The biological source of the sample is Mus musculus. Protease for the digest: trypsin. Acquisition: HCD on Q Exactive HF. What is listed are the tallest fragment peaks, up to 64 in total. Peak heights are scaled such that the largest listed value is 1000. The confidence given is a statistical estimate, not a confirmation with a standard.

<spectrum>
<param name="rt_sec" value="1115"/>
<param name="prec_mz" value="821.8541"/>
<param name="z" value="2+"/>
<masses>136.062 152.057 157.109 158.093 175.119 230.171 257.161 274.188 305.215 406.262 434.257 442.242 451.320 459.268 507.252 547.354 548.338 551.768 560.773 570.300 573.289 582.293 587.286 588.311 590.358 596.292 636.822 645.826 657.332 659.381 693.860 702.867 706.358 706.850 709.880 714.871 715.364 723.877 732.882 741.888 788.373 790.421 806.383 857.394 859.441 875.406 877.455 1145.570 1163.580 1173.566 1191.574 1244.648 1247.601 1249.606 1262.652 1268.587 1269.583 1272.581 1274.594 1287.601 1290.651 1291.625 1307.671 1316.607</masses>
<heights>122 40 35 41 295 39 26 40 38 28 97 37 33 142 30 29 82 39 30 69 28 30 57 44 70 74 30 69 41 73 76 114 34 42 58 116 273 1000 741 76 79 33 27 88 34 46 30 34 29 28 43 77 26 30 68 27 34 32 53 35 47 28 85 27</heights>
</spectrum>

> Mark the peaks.
175.119,y1 +R
274.188,y2 +V
459.268,y4 +NA
588.311,y5 +E
434.257,b1 +[+304.2071]-E
590.358,b2 +R
157.109,y1-H2O
158.093,y1-NH3
257.161,y2-NH3
442.242,y4-NH3
570.300,y5-H2O
657.332,y6-H3PO4
788.373,y7-H3PO4
659.381,b3-H3PO4
790.421,b4-H3PO4
406.262,a1
305.215,tag ion

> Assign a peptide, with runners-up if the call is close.
1. [+304.2071]-ERS[+79.9663]MS[+79.9663]ENAVR | 0.99

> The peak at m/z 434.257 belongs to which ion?
That's b1 at m/z 434.257, in other words the first residue (E), charge 1+.